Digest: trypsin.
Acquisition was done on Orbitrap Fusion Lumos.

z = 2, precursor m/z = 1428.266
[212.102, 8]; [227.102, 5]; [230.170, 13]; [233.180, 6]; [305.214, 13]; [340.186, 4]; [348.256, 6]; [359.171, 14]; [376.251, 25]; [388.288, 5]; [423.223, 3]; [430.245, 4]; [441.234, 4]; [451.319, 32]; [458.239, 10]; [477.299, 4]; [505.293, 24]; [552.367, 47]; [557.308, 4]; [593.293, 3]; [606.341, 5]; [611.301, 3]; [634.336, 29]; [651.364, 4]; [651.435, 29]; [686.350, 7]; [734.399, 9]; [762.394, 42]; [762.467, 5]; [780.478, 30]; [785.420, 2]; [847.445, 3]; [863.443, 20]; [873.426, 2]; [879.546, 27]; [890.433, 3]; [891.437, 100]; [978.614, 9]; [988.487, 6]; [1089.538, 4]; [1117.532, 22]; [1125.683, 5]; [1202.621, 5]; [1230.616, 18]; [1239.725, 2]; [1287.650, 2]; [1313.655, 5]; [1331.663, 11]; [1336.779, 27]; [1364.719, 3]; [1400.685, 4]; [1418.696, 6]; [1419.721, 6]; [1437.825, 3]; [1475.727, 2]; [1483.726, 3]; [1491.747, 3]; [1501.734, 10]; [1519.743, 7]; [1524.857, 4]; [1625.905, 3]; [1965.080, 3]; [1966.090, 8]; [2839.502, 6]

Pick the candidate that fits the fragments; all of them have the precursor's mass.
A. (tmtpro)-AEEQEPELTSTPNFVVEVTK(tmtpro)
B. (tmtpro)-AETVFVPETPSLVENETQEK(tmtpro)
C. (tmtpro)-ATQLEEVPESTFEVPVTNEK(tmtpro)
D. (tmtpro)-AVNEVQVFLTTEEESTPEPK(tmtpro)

The peptide is (tmtpro)-AEEQEPELTSTPNFVVEVTK(tmtpro) (A). Per candidate, the matched b and y ions number 24 for A, 4 for B, 4 for C and 2 for D.

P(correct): 99%
Peak identities:
| m/z | ion |
|---|---|
| 891.437 | b5 |
| 552.367 | y2 |
| 762.394 | b4 |
| 451.319 | y1 |
| 780.478 | y4 |
| 651.435 | y3 |
| 634.336 | b3 |
| 879.546 | y5 |
| 1336.779 | y9 |
| 376.251 | b1 |
| 505.293 | b2 |
| 1117.532 | b7 |
| 863.443 | a5 |
| 1230.616 | b8 |
| 359.171 | PNF internal |
| 305.214 | whole tag |
| 1331.663 | b9 |
| 1501.734 | b11-18 |
| 458.239 | PNFV internal |
| 978.614 | y6 |
| 734.399 | a4 |
| 212.102 | PN internal |
| 1519.743 | b11 |
| 686.350 | PNFVVE internal |
| 348.256 | a1 |
| 1418.696 | b10 |
| 988.487 | b6 |
| 606.341 | a3 |
| 1125.683 | y7 |
| 227.102 | EP internal |
| 1313.655 | b9-18 |
| 1202.621 | a8 |
| 762.467 | y4-18 |
| 1400.685 | b10-18 |
| 1089.538 | a7 |
| 557.308 | PNFVV internal |
| 340.186 | PEL internal |
| 477.299 | a2 |
| 1524.857 | y11 |
| 441.234 | PELT internal |
| 1437.825 | y10 |
| 1965.080 | y15 |
| 1625.905 | y12 |
| 1491.747 | a11 |
| 873.426 | b5-18 |
| 1239.725 | y8 |